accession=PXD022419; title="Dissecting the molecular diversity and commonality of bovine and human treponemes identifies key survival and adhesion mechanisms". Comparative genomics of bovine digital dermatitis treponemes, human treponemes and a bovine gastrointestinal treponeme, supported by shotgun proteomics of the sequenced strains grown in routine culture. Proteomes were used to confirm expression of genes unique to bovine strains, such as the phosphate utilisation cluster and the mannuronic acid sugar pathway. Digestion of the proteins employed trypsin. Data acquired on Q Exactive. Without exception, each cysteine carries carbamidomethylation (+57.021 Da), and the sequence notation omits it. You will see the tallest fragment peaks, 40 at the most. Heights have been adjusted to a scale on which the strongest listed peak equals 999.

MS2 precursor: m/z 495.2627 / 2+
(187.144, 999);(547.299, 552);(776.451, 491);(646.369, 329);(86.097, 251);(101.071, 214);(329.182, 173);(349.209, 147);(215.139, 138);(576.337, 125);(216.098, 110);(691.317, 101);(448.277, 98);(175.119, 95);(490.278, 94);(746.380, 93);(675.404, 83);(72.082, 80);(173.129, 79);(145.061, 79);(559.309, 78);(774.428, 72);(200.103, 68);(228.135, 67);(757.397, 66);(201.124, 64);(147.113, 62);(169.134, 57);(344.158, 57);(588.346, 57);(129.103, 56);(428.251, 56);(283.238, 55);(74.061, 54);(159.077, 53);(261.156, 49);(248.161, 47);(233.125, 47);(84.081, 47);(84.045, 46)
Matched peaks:
- 72.082: imm(V)
- 84.045: imm(Q-NH3)
- 101.071: imm(Q)
- 145.061: b2
- 175.119: y1
- 216.098: b3
- 344.158: b4
- 490.278: y4
- 547.299: y5
- 646.369: y6
- 757.397: y7-NH3
- 774.428: y7
Possible peptides:
1) SGAQVGPAFR | 99%
Modified residues: none | Molecular formula: C43H68N14O13 | Calculated monoisotopic mass: 988.5090 Da | Error: +1.8 ppm | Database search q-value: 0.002 | Source protein: Formate acetyltransferase (pflB, A0AAE6IX37) | Position in protein: 445-454 | Residues the ladder does not order: S1-G2, P7-F9